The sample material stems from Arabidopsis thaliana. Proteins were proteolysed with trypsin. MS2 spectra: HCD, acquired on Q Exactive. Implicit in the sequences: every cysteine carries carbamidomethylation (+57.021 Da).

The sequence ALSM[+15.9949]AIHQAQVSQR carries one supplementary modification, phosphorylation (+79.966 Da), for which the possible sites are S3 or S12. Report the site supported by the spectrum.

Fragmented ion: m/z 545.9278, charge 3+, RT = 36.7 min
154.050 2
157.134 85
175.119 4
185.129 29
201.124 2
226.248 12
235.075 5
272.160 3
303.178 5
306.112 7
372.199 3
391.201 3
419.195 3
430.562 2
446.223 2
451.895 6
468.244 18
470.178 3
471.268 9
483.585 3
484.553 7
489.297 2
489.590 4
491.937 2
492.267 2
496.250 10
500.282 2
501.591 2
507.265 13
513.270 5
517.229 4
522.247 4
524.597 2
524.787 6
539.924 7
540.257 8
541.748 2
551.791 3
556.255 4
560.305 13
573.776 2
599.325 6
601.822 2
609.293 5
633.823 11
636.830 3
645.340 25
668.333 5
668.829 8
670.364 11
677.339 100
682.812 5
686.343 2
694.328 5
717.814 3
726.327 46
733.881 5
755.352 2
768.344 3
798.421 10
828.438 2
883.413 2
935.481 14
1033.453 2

Position of the modification: S12. Written out: ALSM[+15.9949]AIHQAQVS[+79.9663]QR. y8^2+ at 517.229, y10^2+ at 609.293 and y11^2+ at 682.812 can be explained by S12 but not by S3.

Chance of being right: 99%
Interpreted peaks:
175.119: y1 +R
303.178: y2 +Q
470.178: y3 +S[+79.9663]
768.344: y6 +AQV
1033.453: y8 +HQ
517.229: y8^2+
573.776: y9^2+ +I
609.293: y10^2+ +A
682.812: y11^2+ +M[+15.9949]
726.327: y12^2+ +S
484.553: y12^3+
522.247: y13^3+ +L
185.129: b2 +AL
272.160: b3 +S
419.195: b4 +M[+15.9949]
372.199: y3-H3PO4
471.268: y4-H3PO4
599.325: y5-H3PO4
670.364: y6-H3PO4
798.421: y7-H3PO4
935.481: y8-H3PO4
468.244: y8-H3PO4^2+
524.787: y9-H3PO4^2+
560.305: y10-H3PO4^2+
633.823: y11-H3PO4^2+
677.339: y12-H3PO4^2+
694.328: y12-CH4SO^2+
717.814: y12-NH3^2+
733.881: y13-H3PO4^2+
157.134: a2
391.201: a4
513.270: precursor-H3PO4^3+
524.597: precursor-CH4SO^3+
539.924: precursor-H2O^3+
540.257: precursor-NH3^3+
201.124: int(LS)
235.075: int(SM[+15.9949])
306.112: int(SM[+15.9949]A)